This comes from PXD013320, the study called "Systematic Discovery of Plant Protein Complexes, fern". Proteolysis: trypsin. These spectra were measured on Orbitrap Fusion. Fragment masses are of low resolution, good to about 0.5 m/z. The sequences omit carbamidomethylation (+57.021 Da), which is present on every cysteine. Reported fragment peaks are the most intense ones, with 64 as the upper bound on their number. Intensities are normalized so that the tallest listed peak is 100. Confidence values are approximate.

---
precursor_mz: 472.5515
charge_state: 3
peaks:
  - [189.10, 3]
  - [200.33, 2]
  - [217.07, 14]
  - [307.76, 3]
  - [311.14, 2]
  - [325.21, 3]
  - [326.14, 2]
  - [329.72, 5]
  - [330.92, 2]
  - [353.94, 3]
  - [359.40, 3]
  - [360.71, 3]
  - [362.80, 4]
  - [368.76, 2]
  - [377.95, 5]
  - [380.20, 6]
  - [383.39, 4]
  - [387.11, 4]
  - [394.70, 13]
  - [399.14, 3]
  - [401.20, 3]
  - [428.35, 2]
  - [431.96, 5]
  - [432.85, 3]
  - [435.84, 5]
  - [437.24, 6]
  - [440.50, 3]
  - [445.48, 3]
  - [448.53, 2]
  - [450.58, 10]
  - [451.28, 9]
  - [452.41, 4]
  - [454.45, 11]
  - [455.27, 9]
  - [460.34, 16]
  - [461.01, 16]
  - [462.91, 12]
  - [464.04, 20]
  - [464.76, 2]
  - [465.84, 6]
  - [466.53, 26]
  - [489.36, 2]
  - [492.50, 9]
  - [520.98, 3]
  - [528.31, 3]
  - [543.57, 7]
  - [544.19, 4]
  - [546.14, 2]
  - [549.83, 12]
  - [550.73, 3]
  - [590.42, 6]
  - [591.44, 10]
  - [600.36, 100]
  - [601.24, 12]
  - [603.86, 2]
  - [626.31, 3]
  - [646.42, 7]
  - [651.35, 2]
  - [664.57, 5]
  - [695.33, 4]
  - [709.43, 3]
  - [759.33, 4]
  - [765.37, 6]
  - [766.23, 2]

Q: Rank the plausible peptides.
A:
#1 SETDIDENLHSR, 99%

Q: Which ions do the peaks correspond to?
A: 189.10 (a2); 217.07 (b2); 399.14 (y3); 466.53 (precursor-H2O^3+); 492.50 (y8^2+); 546.14 (b5); 549.83 (y9^2+); 591.44 (y10-H2O^2+); 600.36 (y10^2+); 626.31 (y5)

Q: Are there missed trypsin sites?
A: No, none.